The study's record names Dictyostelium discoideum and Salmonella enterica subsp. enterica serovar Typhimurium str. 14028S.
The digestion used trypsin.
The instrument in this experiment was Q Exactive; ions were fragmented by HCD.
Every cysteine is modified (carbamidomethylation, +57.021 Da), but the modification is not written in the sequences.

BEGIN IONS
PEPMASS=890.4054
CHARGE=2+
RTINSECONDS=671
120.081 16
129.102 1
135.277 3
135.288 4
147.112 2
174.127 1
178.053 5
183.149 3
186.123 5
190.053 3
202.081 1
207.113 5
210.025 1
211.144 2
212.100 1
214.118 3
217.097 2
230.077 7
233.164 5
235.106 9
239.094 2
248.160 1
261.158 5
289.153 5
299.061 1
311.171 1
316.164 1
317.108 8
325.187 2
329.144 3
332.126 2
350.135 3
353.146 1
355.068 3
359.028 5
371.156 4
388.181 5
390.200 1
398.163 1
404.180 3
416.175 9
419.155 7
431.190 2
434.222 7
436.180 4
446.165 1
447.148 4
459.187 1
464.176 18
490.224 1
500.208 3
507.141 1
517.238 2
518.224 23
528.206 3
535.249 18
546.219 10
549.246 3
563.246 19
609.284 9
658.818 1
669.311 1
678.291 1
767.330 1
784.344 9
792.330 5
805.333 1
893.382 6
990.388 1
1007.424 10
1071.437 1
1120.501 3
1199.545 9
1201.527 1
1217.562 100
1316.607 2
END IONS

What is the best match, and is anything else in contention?
FSDNVPLNTNEDGTEK (confidence 99%)

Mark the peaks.
147.11 y1, 434.22 y4, 549.25 y5, 678.29 y6, 792.33 y7, 893.38 y8, 1007.42 y9, 1120.50 y10, 1217.56 y11, 609.28 y11++, 658.82 y12++, 235.11 b2, 350.14 b3, 464.18 b4, 563.25 b5, 129.10 y1-H2O, 990.39 y9-NH3, 1199.55 y11-H2O, 217.10 b2-H2O, 332.13 b3-H2O, 446.17 b4-H2O, 447.15 b4-NH3, 546.22 b5-NH3, 207.11 a2, 436.18 a4, 535.25 a5, 183.15 int(PL-CO), 186.12 int(NV-CO), 202.08 int(DN-CO), 211.14 int(PL), 214.12 int(NV), 230.08 int(DN), 311.17 int(NVP), 317.11 int(SDN), 325.19 int(PLN), 329.14 int(DNV), 416.18 int(SDNV), 120.08 imm F

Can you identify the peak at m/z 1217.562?
m/z 1217.562 is labelled y11, which refers to the last 11 residues (PLNTNEDGTEK), charge 1+.

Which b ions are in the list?
b2, b3, b4 and b5.

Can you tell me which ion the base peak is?
The m/z 1217.562 peak is y11, meaning the last 11 residues (PLNTNEDGTEK), charge 1+.